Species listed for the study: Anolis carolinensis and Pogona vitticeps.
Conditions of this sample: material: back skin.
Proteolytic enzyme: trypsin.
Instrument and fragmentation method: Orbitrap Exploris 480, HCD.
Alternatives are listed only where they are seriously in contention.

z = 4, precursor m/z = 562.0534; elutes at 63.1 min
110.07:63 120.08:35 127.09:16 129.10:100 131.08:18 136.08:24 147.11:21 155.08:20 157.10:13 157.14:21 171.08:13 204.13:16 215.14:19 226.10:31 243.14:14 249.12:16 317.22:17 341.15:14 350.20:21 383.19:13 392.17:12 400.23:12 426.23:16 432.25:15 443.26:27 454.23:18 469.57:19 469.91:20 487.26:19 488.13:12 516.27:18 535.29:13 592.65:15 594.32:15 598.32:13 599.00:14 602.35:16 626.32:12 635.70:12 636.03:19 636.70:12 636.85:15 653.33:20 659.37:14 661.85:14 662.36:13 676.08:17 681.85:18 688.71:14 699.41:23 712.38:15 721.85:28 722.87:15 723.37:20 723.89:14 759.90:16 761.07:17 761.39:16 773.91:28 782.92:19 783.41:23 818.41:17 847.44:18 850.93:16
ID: (-17.03)-QASAIVKEIHRNESPGIDLGK
Estimated probability: 99%
Theoretical neutral mass: 2244.1862 Da | Mass error: -0.8 ppm | Bond coverage: 13 of 20 | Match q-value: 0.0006 | From protein: Myozenin-2 (MYOZ2, A0A6J0STT9) | Location: 17-37 | Protein's organism: Pogona vitticeps
What each peak is: 110.07: H immonium, 129.10: y1-H2O+, 147.11: y1+, 155.08: a2+, 204.13: y2+, 317.22: y3+, 341.15: b4+, 350.20: y7++, 383.19: int. PGID, 426.23: a5+, 432.25: y4+, 454.23: b5+, 487.26: b13+++, 516.27: b14+++, 535.29: b6-H2O+, 602.35: y6+, 635.70: y17+++, 636.03: y17+++ isotope, 653.33: y12-NH3++, 659.37: y18+++, 661.85: y12++, 699.41: y7+, 773.91: b14++, 782.92: y14++, 783.41: y14++ isotope, 850.93: b16++